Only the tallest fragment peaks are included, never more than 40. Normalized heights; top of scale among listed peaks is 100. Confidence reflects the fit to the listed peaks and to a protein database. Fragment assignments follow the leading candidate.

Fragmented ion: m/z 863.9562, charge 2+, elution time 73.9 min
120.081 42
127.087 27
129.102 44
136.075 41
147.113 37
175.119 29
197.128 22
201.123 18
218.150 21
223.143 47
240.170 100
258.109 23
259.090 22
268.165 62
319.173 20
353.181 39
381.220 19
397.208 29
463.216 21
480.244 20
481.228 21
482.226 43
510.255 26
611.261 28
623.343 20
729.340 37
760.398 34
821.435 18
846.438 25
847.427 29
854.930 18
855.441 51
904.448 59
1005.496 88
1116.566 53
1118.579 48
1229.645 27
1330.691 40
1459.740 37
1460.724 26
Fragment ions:
mz,ion
127.09,a1
129.10,y1-H2O
136.08,imm. Y
147.11,y1
201.12,y2-NH3
218.15,y2
240.17,a2
268.17,b2
397.21,b3
480.24,b4-H2O
481.23,b4-NH3
510.26,y4
623.34,y5
760.40,y6
855.44,parent-NH3^2+
1116.57,y9
1229.65,y10
1330.69,y11
1459.74,y12
Proposed peptide: [+26.0157]-QLETIDQLHLEYAK
Estimated confidence: probable
Intensity explained: 50%
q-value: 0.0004
Species: Mus musculus

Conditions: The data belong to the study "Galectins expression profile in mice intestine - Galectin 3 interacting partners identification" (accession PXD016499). The material is from Mus musculus. Experimental condition: strain: C57BL/6; material: jejunum enterocytes. Digest: trypsin. The experiment used HCD for fragmentation.